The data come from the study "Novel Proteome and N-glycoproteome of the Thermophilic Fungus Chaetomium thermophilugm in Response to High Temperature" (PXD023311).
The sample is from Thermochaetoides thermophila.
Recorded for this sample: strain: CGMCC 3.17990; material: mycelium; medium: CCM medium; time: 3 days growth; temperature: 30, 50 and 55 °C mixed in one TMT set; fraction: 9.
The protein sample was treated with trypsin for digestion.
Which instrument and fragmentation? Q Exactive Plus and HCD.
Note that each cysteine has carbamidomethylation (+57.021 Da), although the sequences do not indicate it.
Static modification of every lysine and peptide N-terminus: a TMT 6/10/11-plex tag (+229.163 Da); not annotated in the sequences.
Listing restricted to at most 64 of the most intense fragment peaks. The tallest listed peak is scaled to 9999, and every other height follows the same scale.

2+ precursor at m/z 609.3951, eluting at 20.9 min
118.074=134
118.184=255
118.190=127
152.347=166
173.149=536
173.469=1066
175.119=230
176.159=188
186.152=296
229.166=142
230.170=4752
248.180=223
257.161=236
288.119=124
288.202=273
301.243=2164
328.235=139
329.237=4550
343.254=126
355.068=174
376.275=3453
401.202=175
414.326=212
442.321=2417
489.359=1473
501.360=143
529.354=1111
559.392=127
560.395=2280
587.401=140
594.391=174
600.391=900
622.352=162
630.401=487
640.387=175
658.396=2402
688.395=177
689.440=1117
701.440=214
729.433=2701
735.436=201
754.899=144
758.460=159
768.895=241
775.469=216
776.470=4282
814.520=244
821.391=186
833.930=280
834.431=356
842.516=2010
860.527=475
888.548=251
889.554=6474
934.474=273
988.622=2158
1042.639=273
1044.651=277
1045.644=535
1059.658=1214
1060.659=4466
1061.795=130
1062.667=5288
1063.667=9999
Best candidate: VLSEAIK
Certainty: 0.99
PTMs: only the fixed ones; Chemical formula: C50[13C]8H102N10[15N]2O15; Theoretical neutral mass: 1216.7797 Da; Error: -3.3 ppm; Explained intensity: 58%; Order not shown by the fragments: none
Interpreted peaks: 230.170 tag ion, 288.119 internal-SEA, 301.243 a1, 329.237 b1, 376.275 y1, 401.202 internal-LSEA, 414.326 a2, 442.321 b2, 489.359 y2, 501.360 a3, 529.354 b3, 560.395 y3, 600.391 precursor-18^2+, 630.401 a4, 640.387 b4-18, 658.396 b4, 689.440 y4, 701.440 a5, 729.433 b5, 758.460 y5-18, 776.470 y5, 814.520 a6, 842.516 b6, 889.554 y6